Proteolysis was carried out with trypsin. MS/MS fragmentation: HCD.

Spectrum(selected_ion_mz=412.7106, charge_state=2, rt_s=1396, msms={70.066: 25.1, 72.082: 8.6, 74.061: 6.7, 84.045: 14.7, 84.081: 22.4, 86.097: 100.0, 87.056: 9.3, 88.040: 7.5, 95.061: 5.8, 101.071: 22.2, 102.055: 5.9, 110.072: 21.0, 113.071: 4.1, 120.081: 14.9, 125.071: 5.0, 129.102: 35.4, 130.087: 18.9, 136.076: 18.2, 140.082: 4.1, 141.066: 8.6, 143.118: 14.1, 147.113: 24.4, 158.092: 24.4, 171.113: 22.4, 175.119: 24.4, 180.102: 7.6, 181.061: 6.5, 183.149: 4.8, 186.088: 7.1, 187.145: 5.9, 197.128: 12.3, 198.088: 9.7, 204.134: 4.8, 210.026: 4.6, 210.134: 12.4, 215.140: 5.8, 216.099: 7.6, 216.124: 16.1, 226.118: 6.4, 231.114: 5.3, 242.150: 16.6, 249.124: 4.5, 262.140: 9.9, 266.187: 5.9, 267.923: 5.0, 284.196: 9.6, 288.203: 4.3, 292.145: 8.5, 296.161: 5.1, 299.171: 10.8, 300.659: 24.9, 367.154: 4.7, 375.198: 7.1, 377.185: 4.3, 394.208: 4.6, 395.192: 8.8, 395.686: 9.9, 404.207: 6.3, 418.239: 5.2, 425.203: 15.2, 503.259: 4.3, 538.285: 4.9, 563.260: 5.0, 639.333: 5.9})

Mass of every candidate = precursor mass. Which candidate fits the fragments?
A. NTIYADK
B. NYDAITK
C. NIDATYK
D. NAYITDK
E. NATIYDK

Selected: E, NATIYDK. b and y ions matched: 3 for A, 1 for B, 1 for C, 4 for D and 6 for E.

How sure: 98%
Matched peaks: 74.06 (imm(T)), 84.08 (imm(K-NH3)), 86.10 (imm(L/I)), 87.06 (a1), 88.04 (imm(D)), 129.10 (y1-H2O), 130.09 (y1-NH3), 136.08 (imm(Y)), 147.11 (y1), 158.09 (a2), 186.09 (b2), 262.14 (y2), 425.20 (y3), 538.29 (y4), 639.33 (y5)